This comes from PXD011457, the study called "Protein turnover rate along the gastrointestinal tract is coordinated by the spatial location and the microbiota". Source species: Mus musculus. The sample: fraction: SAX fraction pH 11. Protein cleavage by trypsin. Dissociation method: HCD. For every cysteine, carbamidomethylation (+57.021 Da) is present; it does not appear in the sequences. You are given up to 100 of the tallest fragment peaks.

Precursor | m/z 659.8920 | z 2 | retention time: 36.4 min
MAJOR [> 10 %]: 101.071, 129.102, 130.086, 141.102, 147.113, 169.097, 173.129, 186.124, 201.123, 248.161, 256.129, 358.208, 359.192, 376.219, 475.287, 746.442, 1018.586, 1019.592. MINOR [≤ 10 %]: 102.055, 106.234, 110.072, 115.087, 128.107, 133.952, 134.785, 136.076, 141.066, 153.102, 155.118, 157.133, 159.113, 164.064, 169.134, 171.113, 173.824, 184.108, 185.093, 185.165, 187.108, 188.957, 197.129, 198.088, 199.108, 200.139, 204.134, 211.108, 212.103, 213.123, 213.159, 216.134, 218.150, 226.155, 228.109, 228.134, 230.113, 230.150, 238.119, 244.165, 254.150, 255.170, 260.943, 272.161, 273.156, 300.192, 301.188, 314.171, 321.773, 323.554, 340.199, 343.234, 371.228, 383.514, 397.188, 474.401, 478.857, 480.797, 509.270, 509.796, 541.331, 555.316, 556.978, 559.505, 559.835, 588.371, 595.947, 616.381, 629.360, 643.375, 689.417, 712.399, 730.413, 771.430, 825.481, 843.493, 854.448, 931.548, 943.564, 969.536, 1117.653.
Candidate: unknown